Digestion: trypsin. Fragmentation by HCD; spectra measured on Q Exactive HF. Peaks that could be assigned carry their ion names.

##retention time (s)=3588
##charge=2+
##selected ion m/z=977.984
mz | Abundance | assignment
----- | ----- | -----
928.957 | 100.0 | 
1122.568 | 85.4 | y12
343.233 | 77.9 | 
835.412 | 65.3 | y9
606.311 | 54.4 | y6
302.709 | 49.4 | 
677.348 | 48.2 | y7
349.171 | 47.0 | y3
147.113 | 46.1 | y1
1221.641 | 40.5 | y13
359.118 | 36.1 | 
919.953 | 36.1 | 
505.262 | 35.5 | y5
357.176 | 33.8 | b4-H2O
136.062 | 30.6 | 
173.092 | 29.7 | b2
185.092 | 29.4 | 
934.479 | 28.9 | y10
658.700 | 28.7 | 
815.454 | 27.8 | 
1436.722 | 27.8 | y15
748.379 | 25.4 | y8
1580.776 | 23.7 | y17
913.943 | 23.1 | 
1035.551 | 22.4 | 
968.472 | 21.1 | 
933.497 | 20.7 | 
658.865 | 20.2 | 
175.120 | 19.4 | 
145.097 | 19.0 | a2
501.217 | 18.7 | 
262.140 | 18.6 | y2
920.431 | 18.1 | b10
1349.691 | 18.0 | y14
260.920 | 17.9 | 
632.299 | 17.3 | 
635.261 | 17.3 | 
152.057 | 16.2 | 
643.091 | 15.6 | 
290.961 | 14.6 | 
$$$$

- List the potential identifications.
  TATTSGSQVSTVSAATGVSDK [high]

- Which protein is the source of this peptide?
  Major sperm protein (CELE_F53B6.4, Q9XVN1, Caenorhabditis elegans), residues 146 to 166.

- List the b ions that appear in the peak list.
  b2 and b10.

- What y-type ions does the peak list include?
  y1, y2, y3, y5, y6, y7, y8, y9, y10, y12, y13, y14, y15 and y17.

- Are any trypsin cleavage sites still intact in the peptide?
  Zero.